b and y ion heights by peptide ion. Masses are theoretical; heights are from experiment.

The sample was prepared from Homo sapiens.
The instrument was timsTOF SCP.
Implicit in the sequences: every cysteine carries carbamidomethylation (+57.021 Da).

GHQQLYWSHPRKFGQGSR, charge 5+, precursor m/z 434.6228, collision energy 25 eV
628.834(100) "y11^2+"
319.172(62) "y3"
585.318(62) "y10^2+"
451.205(53) "b4"
323.146(47) "b3"
516.789(34) "y9^2+"
721.874(33) "y12^2+"
651.321(32) "y6"
447.231(30) "y4"
564.289(27) "b5"
457.219(23) "b7^2+"
468.262(22) "y8^2+"
195.088(18) "b2"
779.416(12) "y7"
504.252(10) "y5"

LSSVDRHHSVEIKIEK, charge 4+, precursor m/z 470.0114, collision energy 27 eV
541.814(100) "y9^2+"
745.907(97) "y12^2+"
389.239(81) "y3"
624.310(70) "b11^2+"
473.284(68) "y8^2+"
276.155(59) "y2"
630.419(56) "y5"
510.254(46) "b9^2+"
744.900(45) "b13^2+"
517.334(39) "y4"
858.529(32) "y7"
795.442(31) "y13^2+"
945.562(22) "y8"
795.411(20) "b7"

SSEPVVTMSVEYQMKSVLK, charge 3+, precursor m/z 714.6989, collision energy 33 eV
772.397(100) "y13^2+"
446.297(76) "y4"
500.235(50) "b5"
919.991(47) "y16^2+"
574.392(46) "y5"
821.931(39) "y14^2+"
705.433(38) "y6"
656.352(32) "y11^2+"
599.304(14) "b6"

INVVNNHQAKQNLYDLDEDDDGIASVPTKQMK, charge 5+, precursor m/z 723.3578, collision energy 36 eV
732.407(100) "y6"
752.869(35) "y14^2+"
534.307(33) "y4"
366.707(32) "y6^2+"
396.212(27) "b7^2+"
990.500(27) "b17^2+"
551.818(26) "y10^2+"
876.445(24) "b15^2+"
327.203(23) "b3"
680.858(23) "b12^2+"
228.134(22) "b2"
580.329(21) "y11^2+"
737.400(20) "b13^2+"
1248.084(20) "y22^2+"
635.354(17) "y5"
637.842(17) "y12^2+"
623.836(16) "b11^2+"
874.904(15) "y16^2+"
695.356(14) "y13^2+"
918.508(14) "y8"
426.271(13) "b4"
654.357(13) "b6"
791.416(12) "b7"
318.181(12) "y5^2+"
817.391(12) "y15^2+"
495.759(11) "b9^2+"
988.959(10) "y18^2+"
831.476(10) "y7"
1070.491(10) "y19^2+"
495.276(8) "y9^2+"
406.212(8) "y3"
540.314(7) "b5"
989.545(6) "y9"
460.241(6) "b8^2+"
1118.607(5) "b10"
990.512(3) "b9"
1246.665(3) "b11"

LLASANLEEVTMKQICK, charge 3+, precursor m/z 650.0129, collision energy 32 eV
689.857(100) "y11^2+"
861.432(76) "y15^2+"
548.286(69) "y4"
676.381(69) "y5"
1007.538(66) "y8"
917.974(64) "y16^2+"
504.272(63) "y8^2+"
683.409(56) "b7"
782.397(53) "y13^2+"
420.228(51) "y3"
908.469(50) "y7"
941.494(50) "b9"
307.143(48) "y2"
568.794(40) "y9^2+"
807.422(34) "y6"
746.879(28) "y12^2+"
570.325(23) "b6"
633.315(23) "y10^2+"
825.913(15) "y14^2+"
1136.580(12) "y9"

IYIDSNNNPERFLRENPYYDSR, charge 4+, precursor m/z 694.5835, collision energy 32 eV
703.305(100) "y5"
262.151(85) "y2"
600.276(70) "y9^2+"
277.155(67) "b2"
540.241(57) "y4"
914.400(31) "y7"
522.225(25) "y8^2+"
730.352(10) "y11^2+"
800.357(10) "y6"

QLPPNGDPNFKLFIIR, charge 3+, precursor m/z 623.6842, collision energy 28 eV
631.866(100) "y10^2+"
574.353(96) "y9^2+"
242.150(90) "b2"
814.451(89) "y14^2+"
395.271(70) "y6^2+"
765.925(65) "y13^2+"
401.287(62) "y3"
661.440(56) "y5"
339.203(52) "b3"
936.603(42) "y7"
717.399(37) "y12^2+"
660.377(27) "y11^2+"
789.535(23) "y6"
548.355(11) "y4"

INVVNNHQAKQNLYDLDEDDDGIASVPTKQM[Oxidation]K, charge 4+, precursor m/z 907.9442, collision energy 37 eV
623.836(100) "b11^2+"
559.807(99) "b10^2+"
1005.540(98) "y9"
939.443(97) "y17^2+"
460.241(95) "b8^2+"
374.705(92) "y6^2+"
825.388(92) "y15^2+"
327.203(87) "b3"
426.271(72) "b4"
847.471(72) "y7"
467.755(71) "y8^2+"
503.273(71) "y9^2+"
228.134(70) "b2"
818.931(69) "b14^2+"
651.349(66) "y5"
540.314(60) "b5"
748.402(60) "y6"
791.416(60) "b7"
1170.049(59) "b20^2+"
882.901(55) "y16^2+"
550.302(48) "y4"
422.207(39) "y3"
876.445(34) "b15^2+"
1175.645(24) "y11"
934.503(14) "y8"

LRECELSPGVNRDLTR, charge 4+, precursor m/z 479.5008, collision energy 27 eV
688.308(100) "b5"
557.802(56) "y10^2+"
514.286(42) "y9^2+"
465.759(33) "y8^2+"
437.249(28) "y7^2+"
344.658(25) "b5^2+"
444.716(25) "b7^2+"
330.693(25) "y5^2+"
389.251(23) "y3"
270.192(22) "b2"
614.344(21) "y11^2+"
504.278(20) "y4"
401.200(18) "b6^2+"
660.379(18) "y5"
888.424(17) "b7"
774.422(13) "y6"
399.235(12) "b3"
559.266(7) "b4"
801.392(6) "b6"

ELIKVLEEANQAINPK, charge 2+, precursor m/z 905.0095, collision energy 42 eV
583.381(100) "b5"
358.208(95) "y3"
244.166(88) "y2"
542.330(62) "y5"
243.134(52) "b2"
696.465(50) "b6"
471.293(47) "y4"
825.508(42) "b7"
855.468(42) "y8"
784.431(42) "y7"
356.218(35) "b3"
484.313(33) "b4"
1226.638(33) "y11"
954.551(28) "b8"
984.511(25) "y9"
1025.588(23) "b9"
1451.810(20) "b13"
1453.801(16) "y13"
670.388(13) "y6"
1113.553(13) "y10"
1325.706(6) "y12"

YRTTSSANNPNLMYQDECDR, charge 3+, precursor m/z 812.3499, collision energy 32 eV
694.246(100) "y5"
871.402(67) "b15^2+"
347.627(64) "y5^2+"
660.321(64) "b12^2+"
720.798(54) "y11^2+"
725.841(53) "b13^2+"
558.708(51) "y8^2+"
441.209(50) "b8^2+"
881.411(46) "b8"
498.231(45) "b9^2+"
522.267(40) "b4"
603.779(40) "b11^2+"
493.188(37) "y7^2+"
546.757(37) "b10^2+"
615.250(37) "y9^2+"
777.819(37) "y12^2+"
985.368(35) "y7"
767.368(33) "b7"
995.454(33) "b9"
1130.965(32) "b19^2+"
421.219(31) "b3"
807.372(28) "b14^2+"
1116.408(28) "y8"
290.146(27) "y2"
822.305(21) "y6"
696.331(21) "b6"
579.219(20) "y4"
411.656(14) "y6^2+"
450.177(5) "y3"
1206.550(5) "b11"

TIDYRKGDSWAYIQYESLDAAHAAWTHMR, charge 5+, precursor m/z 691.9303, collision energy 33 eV
777.425(100) "b6"
576.280(74) "y10^2+"
872.420(60) "y7"
730.345(60) "y5"
475.241(59) "b8^2+"
879.904(51) "y15^2+"
505.243(47) "y8^2+"
633.793(44) "y11^2+"
690.336(44) "y12^2+"
330.166(43) "b3"
647.315(42) "b11^2+"
798.373(40) "y14^2+"
728.846(40) "b12^2+"
611.796(39) "b10^2+"
544.266(38) "y4"
649.330(38) "b5"
733.852(37) "y13^2+"
785.388(32) "b13^2+"
834.447(31) "b7"
801.382(31) "y6"
443.218(29) "y3"
540.761(29) "y9^2+"
306.159(28) "y2"
1080.516(25) "y9"
849.418(24) "b14^2+"
1009.478(23) "y8"
949.474(12) "b8"
1266.580(6) "y11"